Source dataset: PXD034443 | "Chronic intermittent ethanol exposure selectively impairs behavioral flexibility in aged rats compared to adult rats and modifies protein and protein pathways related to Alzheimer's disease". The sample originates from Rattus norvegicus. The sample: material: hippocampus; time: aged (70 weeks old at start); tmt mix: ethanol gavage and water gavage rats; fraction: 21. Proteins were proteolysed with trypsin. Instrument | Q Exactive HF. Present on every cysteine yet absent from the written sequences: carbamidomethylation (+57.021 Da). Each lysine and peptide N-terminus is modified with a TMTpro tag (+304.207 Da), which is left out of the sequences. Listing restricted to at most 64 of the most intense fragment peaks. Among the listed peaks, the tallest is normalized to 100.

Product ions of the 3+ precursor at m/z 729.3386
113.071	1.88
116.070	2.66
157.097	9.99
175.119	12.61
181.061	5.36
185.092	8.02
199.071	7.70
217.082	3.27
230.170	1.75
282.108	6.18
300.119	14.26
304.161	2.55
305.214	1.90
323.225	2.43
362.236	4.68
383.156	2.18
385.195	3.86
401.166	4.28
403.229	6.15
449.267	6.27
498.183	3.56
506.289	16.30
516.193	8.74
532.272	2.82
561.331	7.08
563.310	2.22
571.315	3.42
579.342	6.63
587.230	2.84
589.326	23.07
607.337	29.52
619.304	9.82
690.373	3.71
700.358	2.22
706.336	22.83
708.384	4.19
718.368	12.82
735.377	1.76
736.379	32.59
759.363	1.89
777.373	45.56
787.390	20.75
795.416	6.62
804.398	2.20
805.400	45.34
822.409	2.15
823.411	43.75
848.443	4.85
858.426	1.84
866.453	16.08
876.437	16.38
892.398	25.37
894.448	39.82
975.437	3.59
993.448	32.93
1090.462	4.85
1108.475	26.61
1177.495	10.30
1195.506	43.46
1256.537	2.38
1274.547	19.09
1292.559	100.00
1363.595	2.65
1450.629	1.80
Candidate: GSGTESAPSDTDASSEVER, very high
Molecular formula: C80[13C]7H141N23[15N]2O40
Calculated monoisotopic mass: 2184.9943 Da
Bonds covered: 18 of 18
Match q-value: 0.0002
Protein match: Tectonin beta-propeller repeat-containing protein 1 (Tecpr1, Q3ZBA0)
Location: 405-423
Protein's organism: Rattus norvegicus
Order taken from the database: none
Explained peaks: {"int PS-CO": 157.097, "y1": 175.119, "int PS": 185.092, "int ES-H2O": 199.071, "int ES": 217.082, "int PSD-H2O": 282.108, "int PSD": 300.119, "y2": 304.161, "tag ion": 305.214, "b1": 362.236, "int PSDT": 401.166, "y3": 403.229, "b2": 449.267, "b3": 506.289, "int PSDTD": 516.193, "y4": 532.272, "a4": 579.342, "int PSDTDA": 587.230, "b4-H2O": 589.326, "b4": 607.337, "y5": 619.304, "y6": 706.336, "a5": 708.384, "b5-H2O": 718.368, "b5": 736.379, "y7-H2O": 759.363, "y7": 777.373, "a6": 795.416, "b6-H2O": 805.400, "b6": 823.411, "a7": 866.453, "b7-H2O": 876.437, "y8": 892.398, "b7": 894.448, "y9-H2O": 975.437, "y9": 993.448, "y10-H2O": 1090.462, "y10": 1108.475, "y11-H2O": 1177.495, "y11": 1195.506, "y12-H2O": 1274.547, "y12": 1292.559, "y13": 1363.595, "y14": 1450.629}